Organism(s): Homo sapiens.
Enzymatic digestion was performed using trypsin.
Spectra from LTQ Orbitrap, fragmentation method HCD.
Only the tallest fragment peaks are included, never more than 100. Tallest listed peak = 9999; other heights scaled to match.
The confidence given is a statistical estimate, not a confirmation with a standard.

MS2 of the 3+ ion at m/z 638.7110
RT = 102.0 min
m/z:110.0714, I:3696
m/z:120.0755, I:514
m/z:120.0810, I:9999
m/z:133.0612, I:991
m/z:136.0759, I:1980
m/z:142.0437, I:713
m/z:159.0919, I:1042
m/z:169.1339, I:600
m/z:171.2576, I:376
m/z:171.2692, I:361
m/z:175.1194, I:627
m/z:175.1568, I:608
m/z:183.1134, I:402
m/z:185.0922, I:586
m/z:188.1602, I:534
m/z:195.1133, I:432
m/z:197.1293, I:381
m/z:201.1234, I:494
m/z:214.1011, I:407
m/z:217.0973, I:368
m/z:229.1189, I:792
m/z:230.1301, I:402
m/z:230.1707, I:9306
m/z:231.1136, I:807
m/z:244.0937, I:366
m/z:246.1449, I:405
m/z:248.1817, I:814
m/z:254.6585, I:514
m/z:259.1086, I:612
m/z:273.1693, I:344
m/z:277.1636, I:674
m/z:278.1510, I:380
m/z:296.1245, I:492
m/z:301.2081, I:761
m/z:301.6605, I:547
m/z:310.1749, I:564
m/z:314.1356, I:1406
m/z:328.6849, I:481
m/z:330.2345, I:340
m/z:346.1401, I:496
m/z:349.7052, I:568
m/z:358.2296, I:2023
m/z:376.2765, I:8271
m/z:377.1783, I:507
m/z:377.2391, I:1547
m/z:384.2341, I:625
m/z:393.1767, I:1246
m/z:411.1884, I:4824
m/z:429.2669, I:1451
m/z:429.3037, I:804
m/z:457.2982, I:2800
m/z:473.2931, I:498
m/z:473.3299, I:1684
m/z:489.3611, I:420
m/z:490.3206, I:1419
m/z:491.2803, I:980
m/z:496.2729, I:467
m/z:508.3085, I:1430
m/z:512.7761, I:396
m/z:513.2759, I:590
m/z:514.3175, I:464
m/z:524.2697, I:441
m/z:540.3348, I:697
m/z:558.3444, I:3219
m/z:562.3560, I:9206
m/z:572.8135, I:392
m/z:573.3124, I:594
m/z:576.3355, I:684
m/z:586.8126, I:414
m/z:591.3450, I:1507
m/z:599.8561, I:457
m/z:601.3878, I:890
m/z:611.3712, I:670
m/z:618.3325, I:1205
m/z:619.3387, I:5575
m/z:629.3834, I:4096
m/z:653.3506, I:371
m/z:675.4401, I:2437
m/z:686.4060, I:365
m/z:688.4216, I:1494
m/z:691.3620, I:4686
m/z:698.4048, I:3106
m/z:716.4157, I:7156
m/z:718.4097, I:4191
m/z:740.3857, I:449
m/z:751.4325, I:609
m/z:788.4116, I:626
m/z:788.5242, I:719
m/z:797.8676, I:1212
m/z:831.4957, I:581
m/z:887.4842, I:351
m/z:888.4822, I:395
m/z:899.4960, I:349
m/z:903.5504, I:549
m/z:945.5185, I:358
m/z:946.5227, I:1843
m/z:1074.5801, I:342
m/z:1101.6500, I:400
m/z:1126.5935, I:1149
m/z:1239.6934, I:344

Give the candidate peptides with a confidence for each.
[TMT6plex]-AGVTASPPTDLIWK[TMT6plex]
Confidence: very high, 99%

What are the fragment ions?
imm W (159.0919), tag ion (230.1707), y2-NH3 2+ (273.1693), internal PTD-H2O (296.1245), b1 (301.2081), internal PTD (314.1356), a2 (330.2345), b2 (358.2296), y1 (376.2765), internal PPTD (411.1884), a3 (429.3037), b3 (457.2982), internal PPTDL (524.2697), b4-H2O (540.3348), b4 (558.3444), y2 (562.3560), y8-NH3 2+ (591.3450), y8 2+ (599.8561), a5 (601.3878), b5-H2O (611.3712), b5 (629.3834), y3 (675.4401), a6 (688.4216), b6-H2O (698.4048), b6 (716.4157), y4 (788.5242), y5 (903.5504), y7 (1101.6500), b10 (1126.5935)

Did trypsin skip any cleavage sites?
Zero missed sites.